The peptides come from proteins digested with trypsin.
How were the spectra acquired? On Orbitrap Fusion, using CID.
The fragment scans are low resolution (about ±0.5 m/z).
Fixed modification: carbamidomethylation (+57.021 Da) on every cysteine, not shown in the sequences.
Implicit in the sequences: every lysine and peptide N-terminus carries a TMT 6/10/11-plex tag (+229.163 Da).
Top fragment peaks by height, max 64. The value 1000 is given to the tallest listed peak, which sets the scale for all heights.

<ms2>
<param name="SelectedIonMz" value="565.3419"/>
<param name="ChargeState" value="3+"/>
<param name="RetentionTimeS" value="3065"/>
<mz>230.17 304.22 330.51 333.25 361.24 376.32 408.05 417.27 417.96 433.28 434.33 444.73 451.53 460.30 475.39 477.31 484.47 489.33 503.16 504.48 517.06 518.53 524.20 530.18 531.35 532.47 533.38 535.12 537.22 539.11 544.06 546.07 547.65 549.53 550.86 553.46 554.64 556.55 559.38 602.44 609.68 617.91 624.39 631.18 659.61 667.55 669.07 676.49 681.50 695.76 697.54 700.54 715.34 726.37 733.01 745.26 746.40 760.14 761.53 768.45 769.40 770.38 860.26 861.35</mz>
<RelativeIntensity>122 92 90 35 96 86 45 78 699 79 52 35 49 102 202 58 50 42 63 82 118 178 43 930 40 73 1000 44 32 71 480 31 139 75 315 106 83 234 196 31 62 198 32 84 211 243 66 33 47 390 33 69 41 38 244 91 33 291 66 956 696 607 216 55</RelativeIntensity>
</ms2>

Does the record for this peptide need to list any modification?
None to report.

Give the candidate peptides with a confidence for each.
{"MVVGEDKTK": 0.99}

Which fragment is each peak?
417.96 [y3²⁺]; 667.55 [y8²⁺]; 860.26 [b6]; 475.39 [y4²⁺]; 617.91 [y7²⁺]; 559.38 [b3]; 460.30 [b2]; 361.24 [b1]; 745.26 [b5]; 376.32 [y1]; 477.31 [y2]; 861.35 [b6+i]; 333.25 [a1]; 746.40 [b5+i]

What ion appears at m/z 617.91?
You are looking at y7²⁺ at m/z 617.91, which corresponds to the last 7 residues (VGEDKTK), charge 2+.

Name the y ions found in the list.
y1, y2, y3, y4, y7 and y8.

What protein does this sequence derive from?
Phosphatidate cytidylyltransferase, mitochondrial (TAMM41, Q96BW9), residues 192 to 200.

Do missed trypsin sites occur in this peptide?
1 missed, following K7.